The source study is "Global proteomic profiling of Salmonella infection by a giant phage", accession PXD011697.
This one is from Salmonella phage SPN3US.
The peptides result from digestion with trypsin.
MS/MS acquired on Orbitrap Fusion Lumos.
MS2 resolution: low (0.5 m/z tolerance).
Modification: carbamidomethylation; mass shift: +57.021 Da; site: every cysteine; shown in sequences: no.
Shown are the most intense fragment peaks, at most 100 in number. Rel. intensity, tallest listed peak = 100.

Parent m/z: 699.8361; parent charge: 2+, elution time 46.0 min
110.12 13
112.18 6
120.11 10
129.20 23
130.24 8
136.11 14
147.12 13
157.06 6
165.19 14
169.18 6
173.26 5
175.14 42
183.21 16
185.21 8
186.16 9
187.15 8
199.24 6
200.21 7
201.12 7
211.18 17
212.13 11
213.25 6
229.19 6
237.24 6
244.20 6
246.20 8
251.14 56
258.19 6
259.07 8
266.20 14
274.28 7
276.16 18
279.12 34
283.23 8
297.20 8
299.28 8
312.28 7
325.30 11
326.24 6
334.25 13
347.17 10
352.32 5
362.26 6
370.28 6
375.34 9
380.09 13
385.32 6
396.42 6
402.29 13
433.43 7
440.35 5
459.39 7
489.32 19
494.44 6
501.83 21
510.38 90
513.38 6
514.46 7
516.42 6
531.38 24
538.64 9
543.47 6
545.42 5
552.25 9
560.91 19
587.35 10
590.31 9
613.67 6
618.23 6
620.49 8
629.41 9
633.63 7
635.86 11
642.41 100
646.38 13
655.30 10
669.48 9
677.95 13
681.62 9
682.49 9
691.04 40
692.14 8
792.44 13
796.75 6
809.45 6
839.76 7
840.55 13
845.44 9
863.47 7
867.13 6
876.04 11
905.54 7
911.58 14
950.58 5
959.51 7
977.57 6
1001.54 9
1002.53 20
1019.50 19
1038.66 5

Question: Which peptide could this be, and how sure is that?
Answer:
  DYTPLYDEARR: high, 99%

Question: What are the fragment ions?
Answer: 136.11 (imm Y), 175.14 (y1), 251.14 (a2), 279.12 (b2), 352.32 (a3), 362.26 (b3-H2O), 380.09 (b3), 385.32 (y3-NH3), 402.29 (y3), 510.38 (y8^2), 513.38 (y4-H2O), 531.38 (y4), 560.91 (y9^2), 590.31 (b5), 642.41 (y10^2), 646.38 (y5), 691.04 (precursor-H2O^2), 809.45 (y6), 905.54 (y7-NH3), 1001.54 (y8-H2O), 1002.53 (y8-NH3), 1019.50 (y8)

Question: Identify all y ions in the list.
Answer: y1, y3, y4, y5, y6, y8, y9 and y10.

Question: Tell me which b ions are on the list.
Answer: b2, b3 and b5.

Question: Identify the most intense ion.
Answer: The identity of the m/z 642.41 peak is y10^2: the last 10 residues (YTPLYDEARR), charge 2+.